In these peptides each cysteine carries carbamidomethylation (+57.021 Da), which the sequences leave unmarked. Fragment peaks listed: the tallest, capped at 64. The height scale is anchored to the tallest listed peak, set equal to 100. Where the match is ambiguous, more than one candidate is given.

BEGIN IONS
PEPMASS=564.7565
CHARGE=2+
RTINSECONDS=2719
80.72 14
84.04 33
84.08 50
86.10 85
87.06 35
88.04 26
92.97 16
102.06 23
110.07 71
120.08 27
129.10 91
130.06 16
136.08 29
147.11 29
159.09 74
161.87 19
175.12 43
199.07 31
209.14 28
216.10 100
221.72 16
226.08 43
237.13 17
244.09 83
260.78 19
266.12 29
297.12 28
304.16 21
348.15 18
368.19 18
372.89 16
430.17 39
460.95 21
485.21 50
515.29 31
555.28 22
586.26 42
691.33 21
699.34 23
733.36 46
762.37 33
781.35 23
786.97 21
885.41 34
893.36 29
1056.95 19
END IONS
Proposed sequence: NEWLTHQNS [very high]
Modified residues: none
Chemical formula: C48H69N15O17
Mass error: -1.0 ppm
Share of listed intensity explained: 52%
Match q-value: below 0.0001
Protein: Glucokinase (BATR1942_10740, A0ABN3ZAU9)
Organism: Bacillus atrophaeus
Peak annotations: 348.15 is y3, 485.21 is y4, 586.26 is y5, 699.34 is y6, 885.41 is y7, 244.09 is b2, 430.17 is b3, 781.35 is b6, 88.04 is y1-18, 226.08 is b2-18, 87.06 is a1, 216.10 is a2, 266.12 is int. HQ, 84.04 is immonium E-18, 86.10 is immonium L/I, 102.06 is immonium E, 110.07 is immonium H, 159.09 is immonium W

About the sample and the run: This one is from Bacillus atrophaeus ATCC 9372. Sample details: strain: ATCC 9372; material: spores; extract: SDS-PAGE single band, trypsin digest. Protease: trypsin. Acquisition was done on Q Exactive HF.